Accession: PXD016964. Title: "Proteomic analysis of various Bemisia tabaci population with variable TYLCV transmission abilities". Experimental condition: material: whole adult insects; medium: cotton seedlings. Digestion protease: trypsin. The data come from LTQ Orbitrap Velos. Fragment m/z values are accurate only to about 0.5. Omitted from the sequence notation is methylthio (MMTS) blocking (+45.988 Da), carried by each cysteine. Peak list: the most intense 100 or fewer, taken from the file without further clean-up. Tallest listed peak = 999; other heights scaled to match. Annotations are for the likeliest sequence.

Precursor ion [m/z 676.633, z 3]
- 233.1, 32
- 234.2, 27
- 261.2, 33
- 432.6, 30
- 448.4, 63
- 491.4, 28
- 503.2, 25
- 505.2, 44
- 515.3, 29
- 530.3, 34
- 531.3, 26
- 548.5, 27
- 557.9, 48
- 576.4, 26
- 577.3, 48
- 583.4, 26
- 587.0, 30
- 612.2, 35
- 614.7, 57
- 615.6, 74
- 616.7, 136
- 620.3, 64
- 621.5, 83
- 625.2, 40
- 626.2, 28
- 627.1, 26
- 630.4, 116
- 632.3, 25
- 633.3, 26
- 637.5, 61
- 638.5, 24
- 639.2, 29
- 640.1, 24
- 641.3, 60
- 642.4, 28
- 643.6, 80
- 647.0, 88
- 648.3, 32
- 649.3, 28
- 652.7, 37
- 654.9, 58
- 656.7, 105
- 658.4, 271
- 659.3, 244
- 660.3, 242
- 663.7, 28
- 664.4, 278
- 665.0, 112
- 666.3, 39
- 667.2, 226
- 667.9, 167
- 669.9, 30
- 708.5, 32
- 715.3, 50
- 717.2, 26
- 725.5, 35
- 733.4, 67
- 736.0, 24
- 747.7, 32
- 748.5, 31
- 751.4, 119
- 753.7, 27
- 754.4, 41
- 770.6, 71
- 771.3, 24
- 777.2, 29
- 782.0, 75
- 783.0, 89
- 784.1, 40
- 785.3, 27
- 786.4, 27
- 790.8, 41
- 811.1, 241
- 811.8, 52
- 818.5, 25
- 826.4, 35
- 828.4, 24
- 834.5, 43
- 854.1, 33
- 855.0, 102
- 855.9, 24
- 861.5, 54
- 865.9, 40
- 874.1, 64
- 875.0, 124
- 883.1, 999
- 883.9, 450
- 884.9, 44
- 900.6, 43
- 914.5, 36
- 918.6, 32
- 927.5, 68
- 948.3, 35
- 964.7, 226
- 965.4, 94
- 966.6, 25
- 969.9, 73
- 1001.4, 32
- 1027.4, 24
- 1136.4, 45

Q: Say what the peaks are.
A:
577.3,y5
630.4,b10-H2O^2
664.4,y6
751.4,y7
875.0,b15-H2O^2
914.5,y8
1001.4,y9
1027.4,b8

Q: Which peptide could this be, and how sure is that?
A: RAEEQYSYSYSSESVSR
ID confidence: 99%
Lower-ranked matches: none in contention

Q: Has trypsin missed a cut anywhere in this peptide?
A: missed=1; after R1.

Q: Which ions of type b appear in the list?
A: b8.

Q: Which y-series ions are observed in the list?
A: y5, y6, y7, y8 and y9.

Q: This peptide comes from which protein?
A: Uncharacterized protein (BEMITA_LOCUS3698, A0A9P0A5B5), residues 21 to 37.